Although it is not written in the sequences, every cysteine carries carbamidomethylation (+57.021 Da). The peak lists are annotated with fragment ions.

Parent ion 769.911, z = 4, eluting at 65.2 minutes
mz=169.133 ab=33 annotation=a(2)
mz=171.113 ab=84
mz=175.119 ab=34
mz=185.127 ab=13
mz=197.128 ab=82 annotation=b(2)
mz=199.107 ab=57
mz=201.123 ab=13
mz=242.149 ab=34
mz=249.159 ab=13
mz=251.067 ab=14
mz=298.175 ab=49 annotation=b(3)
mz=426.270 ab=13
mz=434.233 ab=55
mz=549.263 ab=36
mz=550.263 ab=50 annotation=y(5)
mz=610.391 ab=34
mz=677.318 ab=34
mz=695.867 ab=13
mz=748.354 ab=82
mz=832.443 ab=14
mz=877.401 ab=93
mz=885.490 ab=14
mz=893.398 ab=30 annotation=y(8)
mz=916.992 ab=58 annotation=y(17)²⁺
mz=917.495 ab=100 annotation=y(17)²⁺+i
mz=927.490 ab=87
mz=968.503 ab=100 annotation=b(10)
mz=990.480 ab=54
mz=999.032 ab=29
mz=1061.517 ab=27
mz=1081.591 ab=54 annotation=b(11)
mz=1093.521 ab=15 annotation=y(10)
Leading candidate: VPTPTGSLTNLYAVVDKKVTVDEVNAAM[Oxidation]K - high, 90%
Modifications: oxidation on M28
Chemical formula: C135H226N34O45S
Theoretical neutral mass: 3075.6162 Da
Share of listed intensity explained: 40%
Precursor neutral mass: 3075.615 Da

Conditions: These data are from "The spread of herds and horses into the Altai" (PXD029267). Ancient human dental calculus from Bronze and Iron Age burials was analysed by shotgun proteomics to detect dietary (dairy) proteins and their animal sources over time. Samples span the Early Bronze Age to the Late Iron Age, and some individuals were extracted twice with different protocols. Sample details: organism: Homo sapiens; material: dental calculus (ancient). The peptides result from digestion with trypsin. MS/MS acquired on Q Exactive HF.